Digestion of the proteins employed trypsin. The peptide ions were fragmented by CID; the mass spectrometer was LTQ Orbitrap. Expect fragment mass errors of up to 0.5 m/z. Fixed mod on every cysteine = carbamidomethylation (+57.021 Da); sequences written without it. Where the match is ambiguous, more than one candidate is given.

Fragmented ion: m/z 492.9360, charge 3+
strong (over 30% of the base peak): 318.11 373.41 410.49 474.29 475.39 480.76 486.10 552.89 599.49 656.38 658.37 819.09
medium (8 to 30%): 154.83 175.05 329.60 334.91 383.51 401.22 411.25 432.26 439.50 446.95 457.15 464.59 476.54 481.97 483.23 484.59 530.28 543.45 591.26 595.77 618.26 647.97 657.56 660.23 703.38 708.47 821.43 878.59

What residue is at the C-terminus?
Lysine (K).

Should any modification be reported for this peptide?
No.

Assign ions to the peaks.
y(3): 373.41
y(4): 486.10
y(5): 599.49
y(6): 656.38
y(7)(2+): 410.49
y(10)(2+): 595.77
b(6): 658.37
b(6)(2+): 329.60
b(7): 821.43
b(8): 878.59
b(10)(2+): 552.89
y(6) M+1: 657.56

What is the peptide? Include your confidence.
KASELEYGLIPEK (0.99)

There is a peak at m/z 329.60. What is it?
The peak at m/z 329.60 belongs to b(6)(2+), i.e. the first 6 residues (KASELE), charge 2+.

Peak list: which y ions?
y3, y4, y5, y6, y7 and y10.

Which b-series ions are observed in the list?
b6, b7, b8 and b10.

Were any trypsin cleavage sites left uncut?
Missed cleavage count: 1; located after K1.